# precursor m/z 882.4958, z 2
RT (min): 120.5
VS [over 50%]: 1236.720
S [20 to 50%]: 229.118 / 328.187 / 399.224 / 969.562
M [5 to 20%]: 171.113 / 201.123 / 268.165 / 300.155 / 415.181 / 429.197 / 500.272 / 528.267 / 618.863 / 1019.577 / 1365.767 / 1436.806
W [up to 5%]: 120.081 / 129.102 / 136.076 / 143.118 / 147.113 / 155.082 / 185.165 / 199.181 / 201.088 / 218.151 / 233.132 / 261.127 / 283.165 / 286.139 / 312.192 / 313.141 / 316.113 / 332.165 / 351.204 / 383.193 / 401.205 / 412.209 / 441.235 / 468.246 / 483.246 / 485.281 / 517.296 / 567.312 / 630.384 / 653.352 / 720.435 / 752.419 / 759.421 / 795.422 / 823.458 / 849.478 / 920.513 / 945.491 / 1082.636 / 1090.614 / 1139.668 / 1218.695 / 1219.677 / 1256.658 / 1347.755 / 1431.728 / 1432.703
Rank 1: DIVAEPGLPIEIEAVAK
Certainty: almost certain
Modified residues: none
Formula: C80H134N18O26
Calculated mass: 1762.9717 Da
Error: +3.0 ppm
Intensity explained: 80%
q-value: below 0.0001
Measured neutral mass: 1762.977 Da
Order not shown by the fragments: D1-I2, P9-I10, E13-V15
Peaks accounted for: 147.113 is y1, 218.151 is y2, 517.296 is y5, 630.384 is y6, 759.421 is y7, 969.562 is y9, 485.281 is y9^2, 1082.636 is y10, 1139.668 is y11, 1236.720 is y12, 618.863 is y12^2, 1365.767 is y13, 1436.806 is y14, 229.118 is b2, 328.187 is b3, 399.224 is b4, 528.267 is b5, 795.422 is b8, 129.102 is y1-18, 500.272 is y5-17, 1347.755 is y13-18, 201.123 is a2, 143.118 is int. VA-28, 155.082 is int. PG, 171.113 is int. VA, 201.088 is int. AE, 268.165 is int. PGL, 300.155 is int. VAE, 653.352 is int. PIEIEA

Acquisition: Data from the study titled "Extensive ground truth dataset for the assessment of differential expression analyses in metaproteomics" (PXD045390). Proteolysis: trypsin. Measured on Orbitrap Exploris 480 (HCD).